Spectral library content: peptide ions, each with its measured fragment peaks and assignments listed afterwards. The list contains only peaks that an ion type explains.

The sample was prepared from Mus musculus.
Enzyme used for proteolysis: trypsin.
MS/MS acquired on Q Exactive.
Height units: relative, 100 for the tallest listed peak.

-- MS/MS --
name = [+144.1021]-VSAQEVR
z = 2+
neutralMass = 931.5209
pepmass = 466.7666
m/z,int [%],ion
101.071,5,imm. Q
112.087,3,imm. R-17
145.108,42,whole tag
158.093,17,y1-17
175.119,62,y1
200.103,5,int AQ
216.182,14,a1
244.178,12,b1
257.161,14,y2-17
258.109,10,int QE
274.187,79,y2
287.135,7,int SAQ
329.146,5,int AQE
331.210,7,b2
357.177,3,int QEV
374.252,5,a3
384.237,4,b3-18
386.203,7,y3-17
402.247,22,b3
416.178,15,int SAQE
502.311,7,a4
514.262,4,y4-17
530.306,28,b4
531.291,6,y4
602.327,13,y5
631.355,4,a5
659.349,26,b5
671.347,4,y6-18
672.333,4,y6-17
689.358,100,y6
Estimated confidence: 99%

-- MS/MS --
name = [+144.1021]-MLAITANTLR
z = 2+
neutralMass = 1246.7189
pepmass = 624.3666
m/z,int [%],ion
145.108,100,whole tag
158.092,15,y1-17
175.119,78,y1
248.155,28,a1
276.149,42,b1
389.230,22,b2
460.271,68,b3
573.354,16,b4
574.329,16,y5
675.378,56,y6
788.463,49,y7
859.500,87,y8
972.584,100,y9
Estimated confidence: 99%

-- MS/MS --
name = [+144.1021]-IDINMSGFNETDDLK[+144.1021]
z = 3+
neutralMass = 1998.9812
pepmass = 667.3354
m/z,int [%],ion
102.055,7,imm. E
104.053,9,imm. M
120.081,100,imm. F
145.109,26,whole tag
216.098,7,int NE-28
226.082,9,int NE-18
244.093,10,int NE
258.193,7,b1
262.119,9,int FN
291.215,94,y1
373.220,60,b2
404.299,93,y2
486.305,35,b3
519.326,33,y3
572.352,9,a4
600.348,95,b4
634.354,32,y4
731.390,27,b5
735.402,41,y5
800.408,10,b6-18
818.418,11,b6
846.434,10,y6-18
857.430,18,b7-18
858.421,12,b7-17
864.443,14,y6
875.442,31,b7
978.489,12,y7
Estimated confidence: 99%

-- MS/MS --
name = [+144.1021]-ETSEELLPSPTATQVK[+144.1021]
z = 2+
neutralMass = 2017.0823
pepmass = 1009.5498
m/z,int [%],ion
145.108,13,whole tag
185.092,5,int PS
246.156,12,a1
252.134,5,int PTA-18
270.145,7,int PTA
274.152,25,b1
291.214,36,y1
371.193,4,int PTAT
375.200,13,b2
390.283,22,y2
434.237,5,a3
444.220,12,b3-18
454.230,5,int PSPTA
462.232,13,b3
501.315,10,y3-17
518.341,8,y3
563.280,10,a4
573.263,10,b4-18
591.275,46,b4
619.389,15,y4
690.426,9,y5
692.321,15,a5
702.307,9,b5-18
720.317,100,b5
805.404,8,a6
833.401,35,b6
888.529,19,y7
946.483,5,b7
975.562,8,y8
1072.613,20,y9
1185.699,5,y10
Estimated confidence: 99%